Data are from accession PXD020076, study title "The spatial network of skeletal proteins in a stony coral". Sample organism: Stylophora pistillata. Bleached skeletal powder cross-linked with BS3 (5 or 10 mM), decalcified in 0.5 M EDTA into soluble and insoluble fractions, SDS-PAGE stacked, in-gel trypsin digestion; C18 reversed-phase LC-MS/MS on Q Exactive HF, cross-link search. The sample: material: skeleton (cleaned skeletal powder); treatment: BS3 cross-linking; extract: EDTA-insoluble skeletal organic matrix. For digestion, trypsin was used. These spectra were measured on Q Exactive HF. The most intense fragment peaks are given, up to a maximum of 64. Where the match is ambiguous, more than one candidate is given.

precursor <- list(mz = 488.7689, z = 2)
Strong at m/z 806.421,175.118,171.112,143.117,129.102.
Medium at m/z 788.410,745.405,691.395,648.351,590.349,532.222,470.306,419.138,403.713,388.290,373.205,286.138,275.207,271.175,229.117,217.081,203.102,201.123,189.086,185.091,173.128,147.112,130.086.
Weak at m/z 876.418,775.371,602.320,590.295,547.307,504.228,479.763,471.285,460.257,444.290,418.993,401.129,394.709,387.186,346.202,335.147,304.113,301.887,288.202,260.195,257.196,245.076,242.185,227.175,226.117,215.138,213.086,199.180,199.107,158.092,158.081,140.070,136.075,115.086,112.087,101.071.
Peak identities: 129.102 = y1-H2O; 130.086 = y1-NH3; 143.117 = a2; 147.112 = y1; 171.112 = b2; 189.086 = int. TS; 201.123 = int. LD-CO; 217.081 = int. DT; 229.117 = int. LD; 242.185 = int. IK; 257.196 = y2-H2O; 275.207 = y2; 286.138 = b3; 304.113 = int. DTS; 346.202 = y6++; 387.186 = b4; 388.290 = y3; 394.709 = y7-H2O++; 403.713 = y7++; 419.138 = int. DTSD; 460.257 = y8++; 479.763 = precursor-H2O++; 590.349 = y5; 691.395 = y6; 788.410 = y7-H2O; 806.421 = y7
Sequences that fit:
#1 GLDTSDIKK (prob. 99%)
Modifications: none
Calculated mass: 975.5237 Da
Mass error: -0.4 ppm
Explained intensity: 68%
Backbone bonds with an ion: 7 of 8
Neutral mass: 975.523 Da